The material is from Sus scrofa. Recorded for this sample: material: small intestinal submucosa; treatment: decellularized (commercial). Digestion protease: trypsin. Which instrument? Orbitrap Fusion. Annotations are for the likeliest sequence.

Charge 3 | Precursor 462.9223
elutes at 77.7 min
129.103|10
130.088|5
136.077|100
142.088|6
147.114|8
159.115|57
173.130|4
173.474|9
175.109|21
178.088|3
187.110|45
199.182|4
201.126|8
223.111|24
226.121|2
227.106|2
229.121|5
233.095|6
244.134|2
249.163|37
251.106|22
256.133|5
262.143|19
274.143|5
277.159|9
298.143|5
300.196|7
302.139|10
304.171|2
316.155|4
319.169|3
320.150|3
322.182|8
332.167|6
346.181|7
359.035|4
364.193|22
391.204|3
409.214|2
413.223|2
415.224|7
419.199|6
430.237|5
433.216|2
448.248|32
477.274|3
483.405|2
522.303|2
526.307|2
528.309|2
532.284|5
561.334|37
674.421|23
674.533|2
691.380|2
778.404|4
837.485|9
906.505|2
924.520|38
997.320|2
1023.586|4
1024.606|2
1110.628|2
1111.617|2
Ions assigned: 147.114 y1 +K | 262.143 y2 +D | 448.248 y3 +K(cm) | 561.334 y4 +L | 674.421 y5 +L | 837.485 y6 +Y | 924.520 y7 +S | 1023.586 y8 +V | 1110.628 y9 +S | 277.159 b2 +LY | 364.193 b3 +S | 129.103 y1-18 | 130.088 y1-17 | 244.134 y2-18 | 430.237 y3-18 | 906.505 y7-18 | 346.181 b3-18 | 532.284 b5-18 | 249.163 a2 | 159.115 SV-28 internal | 187.110 SV internal | 223.111 YS-28 internal | 233.095 YS-18 internal | 251.106 YS internal | 256.133 SVS-18 internal | 274.143 SVS internal | 300.196 LK(cm) internal | 302.139 K(cm)D internal | 415.224 LK(cm)D internal | 528.309 LLK(cm)D internal | 136.077 imm. Y
Sequence: LYSVSYLLK(cm)DK - fair, 75%